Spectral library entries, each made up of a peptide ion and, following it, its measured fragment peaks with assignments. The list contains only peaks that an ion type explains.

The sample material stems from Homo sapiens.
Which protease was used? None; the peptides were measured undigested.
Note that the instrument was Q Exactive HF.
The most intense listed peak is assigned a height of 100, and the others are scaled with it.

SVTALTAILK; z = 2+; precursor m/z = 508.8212
<pre>
72.081		28.0 immonium V
74.060		12.4 immonium T
84.081		13.8 immonium K-NH3
86.097		47.4 immonium L/I
129.102		16.8 y1-H2O
130.086		5.3 y1-NH3
145.096		11.8 internal TA-CO
147.112		6.1 y1
159.112		100.0 a2
173.091		8.1 internal TA
185.128		2.3 internal AL
187.107		21.5 b2
260.195		7.6 y2
268.164		3.3 internal TAL-H2O
270.143		5.6 b3-H2O
286.174		9.4 internal TAL
288.152		2.2 b3
357.209		4.3 internal ALTA
373.280		4.2 y3
399.259		3.6 internal LTAI
444.316		4.0 y4
545.361		7.4 y5
658.445		7.0 y6
729.480		6.5 y7
830.532		6.8 y8
</pre>
Confidence in the match: 99%

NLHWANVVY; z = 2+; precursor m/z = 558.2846
<pre>
86.097		100.0 immonium L/I
87.056		17.8 a1
110.072		33.6 immonium H
136.075		62.6 immonium Y
182.081		46.1 y1
281.147		9.8 y2
296.149		6.7 internal HW-CO
324.144		13.9 internal HW
347.182		11.6 b3-H2O
365.192		36.6 b3
368.682		5.6 b6^2+
509.224		5.5 internal HWAN
551.269		18.1 b4
622.306		17.5 b5
736.355		36.4 b6
807.426		6.6 a7
835.426		17.0 b7
</pre>
Confidence in the match: 99%